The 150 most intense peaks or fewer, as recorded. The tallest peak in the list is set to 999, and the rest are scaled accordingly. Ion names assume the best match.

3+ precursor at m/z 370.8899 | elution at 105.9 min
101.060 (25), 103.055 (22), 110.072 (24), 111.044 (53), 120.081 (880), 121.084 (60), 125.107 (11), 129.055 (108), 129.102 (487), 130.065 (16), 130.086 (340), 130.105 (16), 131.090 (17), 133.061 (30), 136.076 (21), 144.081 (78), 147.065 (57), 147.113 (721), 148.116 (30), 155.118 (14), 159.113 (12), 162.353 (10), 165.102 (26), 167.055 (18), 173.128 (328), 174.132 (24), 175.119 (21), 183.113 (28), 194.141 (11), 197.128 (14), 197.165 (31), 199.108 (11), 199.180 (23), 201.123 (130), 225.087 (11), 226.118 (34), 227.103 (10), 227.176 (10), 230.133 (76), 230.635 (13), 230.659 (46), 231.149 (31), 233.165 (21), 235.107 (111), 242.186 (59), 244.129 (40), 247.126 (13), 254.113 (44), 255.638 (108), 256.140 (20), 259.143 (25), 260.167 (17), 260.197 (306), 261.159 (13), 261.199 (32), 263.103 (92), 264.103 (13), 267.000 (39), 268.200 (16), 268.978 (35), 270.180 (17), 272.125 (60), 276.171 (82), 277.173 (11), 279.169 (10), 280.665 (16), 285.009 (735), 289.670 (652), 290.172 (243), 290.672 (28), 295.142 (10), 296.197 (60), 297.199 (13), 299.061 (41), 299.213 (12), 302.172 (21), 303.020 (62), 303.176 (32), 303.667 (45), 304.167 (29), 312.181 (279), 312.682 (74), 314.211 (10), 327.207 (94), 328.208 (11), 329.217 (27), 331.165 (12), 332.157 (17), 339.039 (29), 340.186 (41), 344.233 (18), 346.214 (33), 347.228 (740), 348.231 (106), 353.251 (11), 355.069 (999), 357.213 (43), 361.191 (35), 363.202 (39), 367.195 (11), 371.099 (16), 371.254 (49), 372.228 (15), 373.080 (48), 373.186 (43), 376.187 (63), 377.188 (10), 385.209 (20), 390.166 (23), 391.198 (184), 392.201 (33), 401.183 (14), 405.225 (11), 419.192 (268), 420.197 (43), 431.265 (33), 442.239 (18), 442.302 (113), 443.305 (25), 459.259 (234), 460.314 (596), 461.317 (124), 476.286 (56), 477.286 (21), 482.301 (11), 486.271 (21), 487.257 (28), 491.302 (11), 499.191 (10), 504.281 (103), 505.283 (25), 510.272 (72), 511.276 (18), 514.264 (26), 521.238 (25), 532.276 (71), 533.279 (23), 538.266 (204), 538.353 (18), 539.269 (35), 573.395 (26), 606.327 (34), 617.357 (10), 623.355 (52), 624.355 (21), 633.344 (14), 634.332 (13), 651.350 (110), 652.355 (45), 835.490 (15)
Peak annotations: 147.113 is y1 +K, 260.197 is y2 +L, 347.228 is y3 +S, 460.314 is y4 +L, 230.659 is y4++, 573.395 is y5 +L, 835.490 is y7 +DF, 279.169 is y7+++, 482.301 is y8++ +K, 276.171 is b2 +FK, 391.198 is b3 +D, 538.266 is b4 +F, 651.350 is b5 +L, 129.102 is y1-H2O, 130.086 is y1-NH3, 242.186 is y2-H2O, 329.217 is y3-H2O, 442.302 is y4-H2O, 259.143 is b2-NH3, 373.186 is b3-H2O, 521.238 is b4-NH3, 633.344 is b5-H2O, 363.202 is a3, 510.272 is a4, 623.355 is a5, 376.187 is int(DFL), 504.281 is int(KDFL), 120.081 is immonium F, 121.084 is immonium F 13C, 130.105 is y1-H2O 13C, 131.090 is y1-NH3 13C, 148.116 is y1 13C, 261.199 is y2 13C, 277.173 is b2 13C, 348.231 is y3 13C, 377.188 is int(DFL) 13C, 392.201 is b3 13C, 443.305 is y4-H2O 13C, 461.317 is y4 13C, 505.283 is int(KDFL) 13C, 511.276 is a4 13C, 539.269 is b4 13C, 624.355 is a5 13C, 652.355 is b5 13C
Proposed sequence: FKDFLLSLK
Probability: 0.99
Formula: C55H87N11O13; Source protein: Kinectin (Ktn1, Q61595); Location: 287-295

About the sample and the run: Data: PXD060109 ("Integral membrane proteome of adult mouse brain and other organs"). Material from Mus musculus was analysed. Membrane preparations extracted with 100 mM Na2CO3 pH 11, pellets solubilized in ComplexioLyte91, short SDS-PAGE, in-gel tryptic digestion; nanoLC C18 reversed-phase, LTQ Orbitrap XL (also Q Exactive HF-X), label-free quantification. Sample conditions: genotype: wild type; material: intestine; extract: integral membrane fraction (carbonate-extracted); time: adult. Protease: trypsin.